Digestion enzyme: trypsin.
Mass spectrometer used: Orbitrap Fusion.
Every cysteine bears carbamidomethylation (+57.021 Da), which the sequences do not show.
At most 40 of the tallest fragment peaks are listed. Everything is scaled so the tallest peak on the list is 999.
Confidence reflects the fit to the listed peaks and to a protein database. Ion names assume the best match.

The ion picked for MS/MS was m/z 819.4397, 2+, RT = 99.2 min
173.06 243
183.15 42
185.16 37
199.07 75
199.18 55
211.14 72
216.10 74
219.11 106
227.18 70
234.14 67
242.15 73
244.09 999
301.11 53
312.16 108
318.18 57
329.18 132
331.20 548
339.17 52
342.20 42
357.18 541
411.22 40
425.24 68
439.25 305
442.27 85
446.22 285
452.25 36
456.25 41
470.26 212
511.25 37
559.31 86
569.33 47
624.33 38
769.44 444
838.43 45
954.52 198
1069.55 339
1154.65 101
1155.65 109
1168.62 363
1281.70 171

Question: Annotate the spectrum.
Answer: 244.09: b3, 331.20: y3, 357.18: b4, 769.44: y7, 1168.62: y11, 1069.55: y10, 439.25: internal-PLID, 446.22: y4, 173.06: b2, 470.26: b5, 954.52: y9, 1281.70: y12, 329.18: a4, 559.31: y5, 442.27: a5, 216.10: a3, 242.15: internal-GAL, 211.14: internal-PL, 227.18: internal-LL, 234.14: y2, 199.18: internal-LL-CO, 301.11: internal-DGQ, 339.17: b4-H2O, 569.33: b6, 342.20: internal-LID, 183.15: internal-PL-CO, 452.25: b5-H2O

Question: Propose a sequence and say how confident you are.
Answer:
#1 DGALLVDGQPLIDPSK, probability 99%

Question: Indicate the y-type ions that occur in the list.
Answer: y2, y3, y4, y5, y7, y9, y10, y11 and y12.

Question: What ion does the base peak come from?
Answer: m/z: 244.09 | Ion: b3 | Description: the first 3 residues (DGA), charge 1+

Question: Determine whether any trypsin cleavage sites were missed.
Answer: Zero.

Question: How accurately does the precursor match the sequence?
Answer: Compared with the calculated m/z (819.4409), the error amounts to -1.4 ppm.